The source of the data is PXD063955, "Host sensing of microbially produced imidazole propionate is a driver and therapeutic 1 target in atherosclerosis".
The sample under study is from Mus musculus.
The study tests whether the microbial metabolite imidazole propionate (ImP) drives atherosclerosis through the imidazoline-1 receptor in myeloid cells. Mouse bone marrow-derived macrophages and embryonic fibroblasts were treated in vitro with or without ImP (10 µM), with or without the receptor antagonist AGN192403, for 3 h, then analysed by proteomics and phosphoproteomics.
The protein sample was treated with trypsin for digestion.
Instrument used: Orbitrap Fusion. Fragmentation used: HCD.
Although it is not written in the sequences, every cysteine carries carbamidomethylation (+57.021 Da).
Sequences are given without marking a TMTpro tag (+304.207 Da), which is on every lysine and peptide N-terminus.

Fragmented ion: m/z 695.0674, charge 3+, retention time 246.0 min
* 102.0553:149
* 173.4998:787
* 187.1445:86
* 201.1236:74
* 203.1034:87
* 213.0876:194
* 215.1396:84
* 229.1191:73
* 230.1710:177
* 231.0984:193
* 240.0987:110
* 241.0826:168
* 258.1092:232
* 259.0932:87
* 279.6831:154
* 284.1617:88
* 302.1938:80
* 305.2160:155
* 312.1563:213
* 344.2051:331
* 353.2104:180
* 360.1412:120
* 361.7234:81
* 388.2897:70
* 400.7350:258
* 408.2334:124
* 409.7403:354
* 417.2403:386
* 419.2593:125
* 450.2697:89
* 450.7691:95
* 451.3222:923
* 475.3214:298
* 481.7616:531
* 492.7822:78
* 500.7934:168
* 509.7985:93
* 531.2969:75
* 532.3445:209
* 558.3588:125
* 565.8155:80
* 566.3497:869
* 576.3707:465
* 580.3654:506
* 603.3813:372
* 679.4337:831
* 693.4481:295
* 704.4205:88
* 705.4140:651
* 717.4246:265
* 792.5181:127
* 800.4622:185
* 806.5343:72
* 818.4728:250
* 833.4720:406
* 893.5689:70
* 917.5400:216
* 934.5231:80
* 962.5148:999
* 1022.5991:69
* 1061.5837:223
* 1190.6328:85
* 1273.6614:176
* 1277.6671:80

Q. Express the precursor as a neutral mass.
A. 2082.180 Da [(m/z − 1.00728) × 3].

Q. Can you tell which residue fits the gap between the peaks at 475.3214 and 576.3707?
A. Delta = 101.0493; match: threonine (T) (residue mass 101.0477).

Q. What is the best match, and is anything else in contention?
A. {"GLTEQEVETILDK": "99%"}

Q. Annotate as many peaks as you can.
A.
immonium E: 102.0553
int LT-CO: 187.1445
int EV-CO: 201.1236
int TE-CO: 203.1034
int TE-H2O: 213.0876
int LT: 215.1396
int EV: 229.1191
int TE: 231.0984
int EQ-H2O: 240.0987
int EQ: 258.1092
tag ion: 305.2160
y1: 451.3222
b2: 475.3214
b3-H2O: 558.3588
y2: 566.3497
b3: 576.3707
y3: 679.4337
b4: 705.4140
y4: 792.5181
b5: 833.4720
y5: 893.5689
a6: 934.5231
b6: 962.5148
b7: 1061.5837
b8: 1190.6328
b9-H2O: 1273.6614
Likely interfering peptide: NLANTVTEEILEK (3+, m/z 694.74): b2 532.3445, y2 580.3654, b3 603.3813, y3 693.4481, b4 717.4246, y4 806.5343, b5 818.4728, b6 917.5400